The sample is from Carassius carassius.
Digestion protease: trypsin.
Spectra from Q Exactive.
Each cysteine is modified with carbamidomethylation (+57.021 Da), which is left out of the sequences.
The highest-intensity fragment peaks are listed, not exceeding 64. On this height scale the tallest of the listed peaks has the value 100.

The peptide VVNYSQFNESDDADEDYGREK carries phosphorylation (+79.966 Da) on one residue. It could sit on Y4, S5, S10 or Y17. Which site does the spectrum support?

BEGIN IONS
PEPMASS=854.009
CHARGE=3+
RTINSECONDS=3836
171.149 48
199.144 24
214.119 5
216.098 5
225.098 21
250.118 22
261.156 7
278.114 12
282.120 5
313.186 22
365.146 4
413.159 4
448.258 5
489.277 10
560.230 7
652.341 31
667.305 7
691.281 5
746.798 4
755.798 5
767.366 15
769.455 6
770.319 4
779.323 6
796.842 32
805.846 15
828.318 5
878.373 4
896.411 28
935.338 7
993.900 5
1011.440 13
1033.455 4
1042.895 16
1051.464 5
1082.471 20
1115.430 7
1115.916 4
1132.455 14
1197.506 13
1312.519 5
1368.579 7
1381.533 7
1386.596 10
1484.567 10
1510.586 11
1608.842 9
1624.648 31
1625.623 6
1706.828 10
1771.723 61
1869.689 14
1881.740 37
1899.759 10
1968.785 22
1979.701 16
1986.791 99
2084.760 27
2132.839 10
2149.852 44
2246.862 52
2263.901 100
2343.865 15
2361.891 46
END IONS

S10 fits y15^2 at 935.338 and y15 at 1869.689; the alternative, S5, fails to. There is a fit between y17^2 at 1042.895, y15 at 1869.689 and y17 at 2084.760 and S10, and none between y17^2 at 1042.895, y15 at 1869.689 and y17 at 2084.760 and Y4. The observation of y5 at 652.341, y7 at 896.411 and y9 at 1082.471 is consistent with S10 and inconsistent with Y17. The site is S10: VVNYSQFNES(+79.97)DDADEDYGREK.

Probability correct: 99%
Labelled peaks: y4 489.277, y5 652.341, y6 767.366, y7 896.411, y8 1011.440, y9 1082.471, y10 1197.506, y11 1312.519, y15 1869.689, y15^2 935.338, y17 2084.760, y17^2 1042.895, y19 2361.891, b2 199.144, b3 313.186, y12-H3PO4 1381.533, y12-H3PO4^2 691.281, y13-H3PO4 1510.586, y13-H3PO4^2 755.798, y14-H3PO4 1624.648, y15-H3PO4 1771.723, y16-H3PO4 1899.759, y16-H2O 1979.701, y17-H3PO4 1986.791, y17-H3PO4^2 993.900, y18-H3PO4 2149.852, y18-H2O^2 1115.430, y18-NH3^2 1115.916, y19-H3PO4 2263.901, y19-H2O 2343.865, y19-H3PO4^2 1132.455, a2 171.149, int(VN) 214.119, int(SQ) 216.098, int(NY-CO) 250.118, int(NY) 278.114, int(NYS) 365.146